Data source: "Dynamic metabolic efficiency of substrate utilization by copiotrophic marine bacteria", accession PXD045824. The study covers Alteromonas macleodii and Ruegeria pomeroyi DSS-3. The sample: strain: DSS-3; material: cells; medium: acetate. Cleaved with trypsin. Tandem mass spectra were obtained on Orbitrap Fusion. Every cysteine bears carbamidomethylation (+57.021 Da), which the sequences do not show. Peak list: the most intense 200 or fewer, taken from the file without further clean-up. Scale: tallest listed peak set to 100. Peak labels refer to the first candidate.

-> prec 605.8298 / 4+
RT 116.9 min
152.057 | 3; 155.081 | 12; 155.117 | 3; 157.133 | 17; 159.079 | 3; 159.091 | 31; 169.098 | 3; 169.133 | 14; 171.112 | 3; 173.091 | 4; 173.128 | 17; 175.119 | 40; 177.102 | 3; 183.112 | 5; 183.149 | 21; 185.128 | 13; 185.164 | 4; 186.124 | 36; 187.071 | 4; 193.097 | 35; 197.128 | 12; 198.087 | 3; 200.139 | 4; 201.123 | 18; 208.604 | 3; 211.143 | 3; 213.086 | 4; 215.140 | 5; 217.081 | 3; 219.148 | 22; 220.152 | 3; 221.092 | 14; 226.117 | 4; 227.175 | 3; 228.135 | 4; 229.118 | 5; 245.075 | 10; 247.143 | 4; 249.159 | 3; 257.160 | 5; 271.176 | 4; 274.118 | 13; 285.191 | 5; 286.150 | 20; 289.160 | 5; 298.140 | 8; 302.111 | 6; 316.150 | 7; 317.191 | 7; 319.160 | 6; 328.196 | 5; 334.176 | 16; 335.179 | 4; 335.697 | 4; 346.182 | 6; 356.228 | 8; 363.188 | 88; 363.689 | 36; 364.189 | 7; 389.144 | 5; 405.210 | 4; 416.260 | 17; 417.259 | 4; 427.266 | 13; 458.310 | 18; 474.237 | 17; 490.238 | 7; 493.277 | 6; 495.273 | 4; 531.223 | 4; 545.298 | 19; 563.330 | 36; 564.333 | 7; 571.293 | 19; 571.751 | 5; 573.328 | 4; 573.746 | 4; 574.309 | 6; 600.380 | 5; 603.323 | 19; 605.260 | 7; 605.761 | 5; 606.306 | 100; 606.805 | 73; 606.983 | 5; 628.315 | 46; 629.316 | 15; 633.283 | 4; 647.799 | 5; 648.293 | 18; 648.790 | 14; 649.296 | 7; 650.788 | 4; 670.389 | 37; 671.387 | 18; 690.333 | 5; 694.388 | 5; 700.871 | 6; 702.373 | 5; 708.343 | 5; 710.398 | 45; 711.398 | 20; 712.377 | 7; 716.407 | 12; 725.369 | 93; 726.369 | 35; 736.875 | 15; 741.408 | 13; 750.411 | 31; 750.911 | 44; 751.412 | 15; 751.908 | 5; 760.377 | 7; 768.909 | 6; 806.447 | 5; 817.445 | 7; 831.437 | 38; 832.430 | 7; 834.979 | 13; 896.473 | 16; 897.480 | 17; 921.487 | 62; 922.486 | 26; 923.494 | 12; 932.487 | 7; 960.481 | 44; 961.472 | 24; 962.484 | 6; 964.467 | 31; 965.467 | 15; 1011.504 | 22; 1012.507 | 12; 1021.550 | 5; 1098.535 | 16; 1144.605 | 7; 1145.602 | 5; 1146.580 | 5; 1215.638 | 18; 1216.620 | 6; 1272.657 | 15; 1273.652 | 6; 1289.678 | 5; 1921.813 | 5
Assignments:
| m/z | ion |
|---|---|
| 175.119 | y1 +R |
| 346.182 | y3 +NG |
| 474.237 | y4 +Q |
| 571.293 | y5 +P |
| 286.150 | y5++ |
| 628.315 | y6 +G |
| 725.369 | y7 +P |
| 363.188 | y7++ |
| 921.487 | y9 +PV |
| 490.238 | b4 |
| 603.323 | b5 +L |
| 716.407 | b6 +L |
| 831.437 | b7 +D |
| 960.481 | b8 +E |
| 1144.605 | b10 +LA |
| 1215.638 | b11 +A |
| 1272.657 | b12 +G |
| 700.871 | b13++ +K |
| 750.411 | b14++ +V |
| 708.343 | y7-NH3 |
| 1021.550 | y20-H2O++ |
| 741.408 | b14-H2O++ |
| 932.487 | a8 |
| 257.160 | internal AGK |
| 285.191 | internal GKV |
| 328.196 | internal AAGK |
| 356.228 | internal AGKV |
| 363.689 | y7++ iso1 |
| 364.189 | y7++ iso2 |
| 629.316 | y6 iso1 |
| 726.369 | y7 iso1 |
| 750.911 | b14++ iso1 |
| 751.412 | b14++ iso2 |
| 751.908 | b14++ iso3 |
| 922.486 | y9 iso1 |
| 923.494 | y9 iso2 |
| 1145.602 | b10 iso1 |
| 1273.652 | b12 iso1 |
Best match: RFGELLDELAAGKVPVPGPQNGR - almost certain
Backbone bonds with an ion: 16 of 22
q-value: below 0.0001
Taxon: Ruegeria pomeroyi
Precursor neutral mass: 2419.290 Da
Order not shown by the fragments: R1-E4, L9-A10, P15-V16, N21-G22